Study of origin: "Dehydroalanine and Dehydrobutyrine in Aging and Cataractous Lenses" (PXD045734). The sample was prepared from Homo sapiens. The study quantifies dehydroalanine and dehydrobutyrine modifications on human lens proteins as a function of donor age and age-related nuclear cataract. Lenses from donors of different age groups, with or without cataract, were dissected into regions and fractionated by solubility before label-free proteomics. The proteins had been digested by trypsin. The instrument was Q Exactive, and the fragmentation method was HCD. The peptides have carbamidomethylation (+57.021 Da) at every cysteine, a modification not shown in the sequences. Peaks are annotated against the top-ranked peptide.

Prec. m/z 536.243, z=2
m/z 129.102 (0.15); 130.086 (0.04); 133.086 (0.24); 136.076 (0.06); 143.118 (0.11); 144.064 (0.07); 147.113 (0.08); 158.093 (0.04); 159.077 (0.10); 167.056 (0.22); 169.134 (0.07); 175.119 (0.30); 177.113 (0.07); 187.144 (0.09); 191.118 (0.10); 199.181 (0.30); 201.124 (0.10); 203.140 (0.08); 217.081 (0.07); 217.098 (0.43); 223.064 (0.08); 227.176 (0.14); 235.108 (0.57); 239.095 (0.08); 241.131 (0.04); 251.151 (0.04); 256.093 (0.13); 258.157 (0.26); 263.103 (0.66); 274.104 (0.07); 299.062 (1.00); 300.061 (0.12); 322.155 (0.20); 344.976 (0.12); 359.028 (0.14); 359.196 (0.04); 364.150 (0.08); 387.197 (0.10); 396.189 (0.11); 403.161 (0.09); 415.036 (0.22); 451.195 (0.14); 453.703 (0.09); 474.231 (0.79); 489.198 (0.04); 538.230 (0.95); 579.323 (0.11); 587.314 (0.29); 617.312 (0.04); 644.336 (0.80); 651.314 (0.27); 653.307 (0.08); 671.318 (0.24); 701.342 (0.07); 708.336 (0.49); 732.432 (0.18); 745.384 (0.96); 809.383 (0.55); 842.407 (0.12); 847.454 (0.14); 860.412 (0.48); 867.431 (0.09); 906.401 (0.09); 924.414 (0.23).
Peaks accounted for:
- y1-NH3, 158.093
- y1, 175.119
- a2, 235.108
- DTG-H2O internal, 256.093
- y2-CH4SO, 258.157
- b2, 263.103
- DTG internal, 274.104
- y2, 322.155
- TGLS internal, 359.196
- b3, 364.150
- y3-CH4SO, 387.197
- y7-H2O^2+, 396.189
- b4-H2O, 403.161
- y3, 451.195
- y8-H2O^2+, 453.703
- y4-CH4SO, 474.231
- y4, 538.230
- y5-CH4SO, 587.314
- y6-CH4SO, 644.336
- y5, 651.314
- y6, 708.336
- y7-CH4SO, 745.384
- y7, 809.383
- y8-CH4SO, 860.412
- y8-H2O, 906.401
- y8, 924.414
Possible peptides:
  FDTGLSEM(+15.99)R, near certain
Calculated mass: 1070.4703 Da | Cleavages seen: 8 of 8 | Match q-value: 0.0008 | Protein match: Alpha-crystallin B chain (CRYAB, P02511) | Position in protein: 61-69 | Species: Homo sapiens | Observed mass: 1070.471 Da | Termini: one end was not made by the enzyme | Stretches of unproven order: none